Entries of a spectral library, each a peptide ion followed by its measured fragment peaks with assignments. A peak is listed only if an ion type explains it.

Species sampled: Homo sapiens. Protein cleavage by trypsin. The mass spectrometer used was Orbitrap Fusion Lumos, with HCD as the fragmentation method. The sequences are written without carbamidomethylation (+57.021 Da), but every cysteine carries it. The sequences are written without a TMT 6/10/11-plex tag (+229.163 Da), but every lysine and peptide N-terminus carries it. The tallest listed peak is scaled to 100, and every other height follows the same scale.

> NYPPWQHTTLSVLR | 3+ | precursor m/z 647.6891
110.071(55) H immonium
136.075(14) Y immonium
175.119(18) y1
230.170(55) intact tag
344.214(18) b1
454.770(9) y8-H2O++
479.284(11) a2
507.279(100) b2
587.389(8) y5
604.327(12) b3
612.331(16) y10-NH3++
641.685(9) precursor-H2O+++
688.435(23) y6
789.482(50) y7
859.463(14) a5
887.464(20) b5
926.541(42) y8
1015.520(22) b6
1054.599(12) y9
Probability: 99%

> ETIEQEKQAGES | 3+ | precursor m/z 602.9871
159.076(16) int. GE-CO
187.071(29) int. GE
217.082(30) y2-H2O
230.170(87) intact tag
240.098(14) int. EQ-H2O
258.109(17) int. EQ
274.104(15) y3-H2O
359.213(23) b1
432.266(8) a2
442.251(8) b2-H2O
460.261(82) b2
486.322(15) int. KQ
487.309(16) int. EK
545.349(21) a3
555.336(8) b3-H2O
573.344(89) b3
597.355(6) int. QEK-H2O
614.379(6) int. KQAG
615.368(19) int. QEK
649.870(11) b7-H2O++
650.366(14) b7-NH3++
658.875(100) b7++
674.396(8) a4
702.385(70) b4
713.897(10) b8-H2O++
722.905(83) b8++
743.425(17) int. QEKQ
749.914(5) b9-NH3++
758.423(32) b9++
778.419(5) b10-NH3++
786.934(20) b10++
830.445(25) b5
848.464(16) y6
959.489(22) b6
977.506(10) y7
Probability: 99%

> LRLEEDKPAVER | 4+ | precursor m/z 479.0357
158.092(13) y1-NH3
175.119(100) y1
230.170(87) intact tag
250.181(19) b2++
286.163(17) y5++
343.255(13) b1
371.245(22) b4++
403.229(12) y3
435.766(12) b5++
448.276(36) b7+++
464.795(63) y6++
474.268(20) y4
474.533(9) precursor-H2O++++
482.329(42) b2-NH3
493.279(100) b6++
504.305(60) b9+++
522.306(36) y7++
537.329(37) b10+++
571.325(78) y5
580.341(70) b11+++
586.829(40) y8++
595.413(31) b3-NH3
642.348(17) y9-H2O++
651.349(18) y9++
663.398(20) b7-NH3++
707.891(19) y10++
724.456(24) b4-NH3
755.951(10) b9++
985.558(15) b6
Probability: 99%